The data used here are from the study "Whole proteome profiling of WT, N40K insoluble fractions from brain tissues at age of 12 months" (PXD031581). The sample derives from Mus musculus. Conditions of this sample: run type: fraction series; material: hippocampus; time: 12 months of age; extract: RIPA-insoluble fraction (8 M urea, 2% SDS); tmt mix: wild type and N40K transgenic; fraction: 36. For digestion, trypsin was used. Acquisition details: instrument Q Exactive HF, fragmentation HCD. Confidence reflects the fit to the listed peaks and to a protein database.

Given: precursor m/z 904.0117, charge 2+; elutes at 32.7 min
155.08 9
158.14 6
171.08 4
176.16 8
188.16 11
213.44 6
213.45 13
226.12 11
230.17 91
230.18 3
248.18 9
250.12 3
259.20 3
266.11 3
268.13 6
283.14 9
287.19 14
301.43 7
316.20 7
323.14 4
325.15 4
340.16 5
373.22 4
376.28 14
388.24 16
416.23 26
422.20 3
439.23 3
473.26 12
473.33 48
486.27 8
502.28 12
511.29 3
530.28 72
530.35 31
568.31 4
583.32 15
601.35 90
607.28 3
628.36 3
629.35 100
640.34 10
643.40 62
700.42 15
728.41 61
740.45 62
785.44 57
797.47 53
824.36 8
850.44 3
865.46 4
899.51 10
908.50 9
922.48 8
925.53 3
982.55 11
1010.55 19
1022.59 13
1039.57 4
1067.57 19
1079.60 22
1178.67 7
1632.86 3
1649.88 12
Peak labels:
- 376.28: y1
- 473.33: y2
- 530.35: y3
- 643.40: y4
- 740.45: y5
- 797.47: y6
- 925.53: y7
- 1022.59: y8
- 1079.60: y9
- 1178.67: y10
- 287.19: b1
- 416.23: b2
- 473.26: b3
- 530.28: b4
- 629.35: b5
- 728.41: b6
- 785.44: b7
- 1010.55: b9
- 1067.57: b10
- 908.50: y7-NH3
- 259.20: a1
- 388.24: a2
- 502.28: a4
- 601.35: a5
- 700.42: a6
- 982.55: a9
- 1039.57: a10
- 155.08: internal GP
- 171.08: internal P[Oxidation]G
- 226.12: internal PQ
- 268.13: internal GPP[Oxidation]
- 283.14: internal GPQ
- 325.15: internal GPP[Oxidation]G
- 340.16: internal GPQG
- 230.17: intact tag
Likeliest peptide: [TMT6plex]-GEGGVVGPQGPP[Oxidation]GPK[TMT6plex]
Confidence: 0.90
Modifications: a TMT 6/10/11-plex tag on the N-terminus, oxidation on P12 and a TMT 6/10/11-plex tag on K15
Formula: C74[13C]8H133N19[15N]2O24
Error: +2.6 ppm
Backbone bonds with an ion: 14 of 14
Protein's organism: Mus musculus
Measured neutral mass: 1806.009 Da
Order taken from the database: none